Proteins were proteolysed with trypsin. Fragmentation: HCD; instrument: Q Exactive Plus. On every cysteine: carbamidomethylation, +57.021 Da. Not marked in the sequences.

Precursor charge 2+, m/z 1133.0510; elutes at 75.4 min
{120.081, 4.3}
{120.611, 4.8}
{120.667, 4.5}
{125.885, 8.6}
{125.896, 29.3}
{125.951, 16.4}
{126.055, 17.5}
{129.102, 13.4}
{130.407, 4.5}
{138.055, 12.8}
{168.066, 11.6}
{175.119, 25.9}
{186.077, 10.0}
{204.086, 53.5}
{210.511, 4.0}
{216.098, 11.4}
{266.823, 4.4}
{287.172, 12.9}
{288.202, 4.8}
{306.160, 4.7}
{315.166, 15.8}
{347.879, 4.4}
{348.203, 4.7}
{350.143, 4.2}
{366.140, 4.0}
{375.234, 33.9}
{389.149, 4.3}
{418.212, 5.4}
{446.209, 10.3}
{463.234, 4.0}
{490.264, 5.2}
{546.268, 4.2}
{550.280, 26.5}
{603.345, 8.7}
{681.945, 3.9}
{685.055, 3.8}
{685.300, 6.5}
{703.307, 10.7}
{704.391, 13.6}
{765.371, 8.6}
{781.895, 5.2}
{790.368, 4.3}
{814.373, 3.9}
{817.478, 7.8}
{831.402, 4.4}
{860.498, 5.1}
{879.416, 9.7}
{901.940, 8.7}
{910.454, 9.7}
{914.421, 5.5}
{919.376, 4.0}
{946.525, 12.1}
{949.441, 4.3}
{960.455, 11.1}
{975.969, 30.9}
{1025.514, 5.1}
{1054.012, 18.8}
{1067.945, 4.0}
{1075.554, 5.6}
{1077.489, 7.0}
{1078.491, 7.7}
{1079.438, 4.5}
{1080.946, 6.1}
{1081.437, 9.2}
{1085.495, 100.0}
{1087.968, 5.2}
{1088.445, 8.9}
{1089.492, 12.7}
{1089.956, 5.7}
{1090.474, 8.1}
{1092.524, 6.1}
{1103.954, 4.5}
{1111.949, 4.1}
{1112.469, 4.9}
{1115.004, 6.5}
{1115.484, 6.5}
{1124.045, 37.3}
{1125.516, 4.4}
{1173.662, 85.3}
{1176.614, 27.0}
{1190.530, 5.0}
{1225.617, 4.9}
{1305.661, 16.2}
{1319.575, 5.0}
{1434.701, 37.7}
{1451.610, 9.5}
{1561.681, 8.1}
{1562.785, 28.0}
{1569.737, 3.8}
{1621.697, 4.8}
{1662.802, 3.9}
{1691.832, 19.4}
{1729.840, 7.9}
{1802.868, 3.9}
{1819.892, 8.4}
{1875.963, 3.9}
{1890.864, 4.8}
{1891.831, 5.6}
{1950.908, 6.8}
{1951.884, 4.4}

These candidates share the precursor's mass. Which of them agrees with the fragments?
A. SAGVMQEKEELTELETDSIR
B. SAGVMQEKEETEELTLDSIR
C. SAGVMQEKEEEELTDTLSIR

The answer is B. The number of matched b and y ions is 24 for A, 32 for B and 25 for C.

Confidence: very strong
Fragment assignments: 175.119 -> y1 | 288.202 -> y2 | 375.234 -> y3 | 490.264 -> y4 | 603.345 -> y5 | 704.391 -> y6 | 817.478 -> y7 | 946.525 -> y8 | 1075.554 -> y9 | 1176.614 -> y10 | 1305.661 -> y11 | 1434.701 -> y12 | 1562.785 -> y13 | 781.895 -> y13++ | 1691.832 -> y14 | 1819.892 -> y15 | 910.454 -> y15++ | 1950.908 -> y16 | 975.969 -> y16++ | 1025.514 -> y17++ | 1054.012 -> y18++ | 216.098 -> b3 | 315.166 -> b4 | 446.209 -> b5 | 703.307 -> b7 | 831.402 -> b8 | 960.455 -> b9 | 1089.492 -> b10 | 1190.530 -> b11 | 1319.575 -> b12 | 1561.681 -> b14 | 1890.864 -> b17 | 1802.868 -> y15-NH3 | 901.940 -> y15-NH3++ | 685.300 -> b7-H2O | 814.373 -> b8-NH3 | 879.416 -> b16-H2O++ | 287.172 -> a4 | 418.212 -> a5 | 1124.045 -> precursor-H2O++ | 389.149 -> internal MQE